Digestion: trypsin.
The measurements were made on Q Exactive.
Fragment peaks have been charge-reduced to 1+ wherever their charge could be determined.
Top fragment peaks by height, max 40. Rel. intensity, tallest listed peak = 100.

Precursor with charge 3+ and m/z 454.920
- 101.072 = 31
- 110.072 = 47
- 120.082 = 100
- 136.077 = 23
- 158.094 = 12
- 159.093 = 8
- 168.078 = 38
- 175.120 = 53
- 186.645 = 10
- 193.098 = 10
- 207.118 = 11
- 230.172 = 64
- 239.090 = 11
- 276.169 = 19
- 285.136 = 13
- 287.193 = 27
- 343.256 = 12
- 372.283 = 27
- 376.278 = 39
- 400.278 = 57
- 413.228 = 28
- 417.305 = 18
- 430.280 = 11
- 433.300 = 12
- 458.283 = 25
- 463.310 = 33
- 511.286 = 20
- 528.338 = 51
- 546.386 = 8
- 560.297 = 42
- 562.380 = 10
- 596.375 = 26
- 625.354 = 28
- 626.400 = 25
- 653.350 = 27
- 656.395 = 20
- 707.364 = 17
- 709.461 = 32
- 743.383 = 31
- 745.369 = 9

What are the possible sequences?
(+229.16)-GIQQFFHTR (99%)

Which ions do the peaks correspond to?
101.072 -> imm Q | 110.072 -> imm H | 120.082 -> imm F | 158.094 -> y1-NH3 | 175.120 -> y1 | 207.118 -> y3 2+ | 230.172 -> cleaved tag | 276.169 -> y2 | 285.136 -> int(FH) | 287.193 -> b1 | 372.283 -> a2 | 400.278 -> b2 | 413.228 -> y3 | 528.338 -> b3 | 560.297 -> y4 | 656.395 -> b4 | 707.364 -> y5

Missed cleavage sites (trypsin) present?
No.

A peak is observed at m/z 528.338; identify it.
The m/z 528.338 peak is b3, meaning the first 3 residues (GIQ), charge 1+.

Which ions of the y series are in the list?
y1, y2, y3, y4 and y5.